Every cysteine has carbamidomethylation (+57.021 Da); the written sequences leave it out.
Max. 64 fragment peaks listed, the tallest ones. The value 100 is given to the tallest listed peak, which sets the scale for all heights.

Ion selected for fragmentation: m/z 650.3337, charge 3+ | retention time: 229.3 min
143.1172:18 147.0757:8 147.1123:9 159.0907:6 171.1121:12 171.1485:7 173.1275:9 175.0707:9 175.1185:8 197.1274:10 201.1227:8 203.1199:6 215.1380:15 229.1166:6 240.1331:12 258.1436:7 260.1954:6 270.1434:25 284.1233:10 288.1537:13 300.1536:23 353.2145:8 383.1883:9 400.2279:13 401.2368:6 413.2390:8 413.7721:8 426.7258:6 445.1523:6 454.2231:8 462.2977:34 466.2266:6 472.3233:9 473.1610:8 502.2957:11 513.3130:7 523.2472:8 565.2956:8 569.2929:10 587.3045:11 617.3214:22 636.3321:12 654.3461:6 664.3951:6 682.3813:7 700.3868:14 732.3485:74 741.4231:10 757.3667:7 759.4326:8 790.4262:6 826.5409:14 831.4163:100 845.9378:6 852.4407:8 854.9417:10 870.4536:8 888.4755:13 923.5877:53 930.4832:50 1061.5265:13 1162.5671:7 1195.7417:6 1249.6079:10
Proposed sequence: SSIIDALSTMVVDDNQLK
Confidence: almost certain, 99%
Modified residues: none | Formula: C82H141N21O31S | Calculated mass: 1947.9823 Da | Precursor mass error: -1.6 ppm | Explained intensity: 53% | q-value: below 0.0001 | Precursor neutral mass: 1947.979 Da | Stretches of unproven order: D5-A6, N15-Q16
Fragment matches: y7+ = 831.4163, y6+ = 732.3485, y8+ = 930.4832, b3-H2O+ = 270.1434, internal-IDA = 300.1536, y5+ = 617.3214, b7+ = 700.3868, y9+ = 1061.5265, b3+ = 288.1537, b6+ = 587.3045, y4+ = 502.2957, y11+ = 1249.6079, b6-H2O+ = 569.2929, internal-SI-CO = 173.1275, b2+ = 175.0707, y1+ = 147.1123, b9-H2O+ = 870.4536, internal-SI = 201.1227, a2+ = 147.0757, internal-DDNQ = 473.1610, internal-IIDA = 413.2390, y10+ = 1162.5671, internal-ID = 229.1166, b4+ = 401.2368, y2+ = 260.1954
Apparently also in the isolation window: AVSIPDAVASLPPAALTLLK (3+, m/z 649.72): b2+ = 171.1121, b3+ = 258.1436, b7+ = 654.3461, y8+ = 826.5409, y9+ = 923.5877

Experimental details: The sample: organism: Synechococcus; treatment: cyanophage infection. Proteins were subjected to digestion with trypsin. Fragmentation by HCD; spectra measured on Q Exactive.